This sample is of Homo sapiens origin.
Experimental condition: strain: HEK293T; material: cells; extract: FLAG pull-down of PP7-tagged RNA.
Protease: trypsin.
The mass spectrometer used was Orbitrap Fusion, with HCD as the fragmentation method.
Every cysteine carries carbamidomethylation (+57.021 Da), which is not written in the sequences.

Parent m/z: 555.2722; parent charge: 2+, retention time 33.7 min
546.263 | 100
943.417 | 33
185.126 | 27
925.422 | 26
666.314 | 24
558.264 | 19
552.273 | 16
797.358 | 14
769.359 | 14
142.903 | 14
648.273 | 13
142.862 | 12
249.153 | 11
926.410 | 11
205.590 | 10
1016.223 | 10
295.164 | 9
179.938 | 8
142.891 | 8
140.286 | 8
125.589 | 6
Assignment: R[Label:13C(6)15N(4)]QQENMQR[Label:13C(6)15N(4)]
Confidence: 99%
Modified residues: a heavy SILAC label on R1 and a heavy SILAC label on R8
Chemical formula: C29[13C]12H72N10[15N]8O15S
Mass error: -1.1 ppm
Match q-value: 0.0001
Source protein: Eukaryotic translation initiation factor 3 subunit H (EIF3H, O15372)
Neutral mass: 1108.530 Da
Order not shown by the fragments: Q2-E4
Matched peaks:
y1: 185.126
precursor-18^2: 546.263
b4: 552.273
y4: 558.264
b5: 666.314
a6: 769.359
b6: 797.358
y7: 943.417